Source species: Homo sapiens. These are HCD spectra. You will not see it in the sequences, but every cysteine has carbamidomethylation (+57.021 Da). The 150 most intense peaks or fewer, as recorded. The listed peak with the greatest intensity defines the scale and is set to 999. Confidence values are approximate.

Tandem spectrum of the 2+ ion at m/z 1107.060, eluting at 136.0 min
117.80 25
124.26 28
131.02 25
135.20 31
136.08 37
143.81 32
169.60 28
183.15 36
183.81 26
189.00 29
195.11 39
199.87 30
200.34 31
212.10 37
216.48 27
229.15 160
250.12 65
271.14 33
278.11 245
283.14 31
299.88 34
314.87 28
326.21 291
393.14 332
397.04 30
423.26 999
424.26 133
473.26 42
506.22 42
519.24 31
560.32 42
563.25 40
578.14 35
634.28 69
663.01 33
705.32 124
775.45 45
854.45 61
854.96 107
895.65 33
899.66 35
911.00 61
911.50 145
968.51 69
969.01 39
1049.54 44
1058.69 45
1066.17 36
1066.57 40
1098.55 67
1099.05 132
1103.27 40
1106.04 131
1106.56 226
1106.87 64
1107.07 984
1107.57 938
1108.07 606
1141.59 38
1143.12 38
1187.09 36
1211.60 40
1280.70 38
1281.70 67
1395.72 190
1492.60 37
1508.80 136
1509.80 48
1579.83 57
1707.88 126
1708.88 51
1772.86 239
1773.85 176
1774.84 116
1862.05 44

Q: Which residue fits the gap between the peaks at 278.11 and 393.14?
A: A gap of 115.03 fits aspartate (D), residue mass 115.03.

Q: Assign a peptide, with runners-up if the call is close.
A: NYDIGAALDTIQYSKHPPPL, 90%

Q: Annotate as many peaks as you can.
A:
  136.08 imm Y
  195.11 internal PP
  229.15 y2
  250.12 a2
  278.11 b2
  326.21 y3
  393.14 b3
  423.26 y4
  424.26 y4 isotope
  506.22 b4
  560.32 y5
  563.25 b5
  634.28 b6
  705.32 b7
  775.45 y7
  854.45 y16++
  854.96 y16++ isotope
  911.00 y17++
  968.51 y18++
  969.01 y18++ isotope
  1049.54 y9-NH3
  1066.57 y9
  1098.55 precursor-NH3++
  1099.05 precursor-NH3++ isotope
  1107.07 precursor++
  1107.57 precursor++ isotope
  1108.07 precursor++ 2nd isotope
  1280.70 y11
  1395.72 y12
  1508.80 y13
  1509.80 y13 isotope
  1579.83 y14
  1772.86 b16-H2O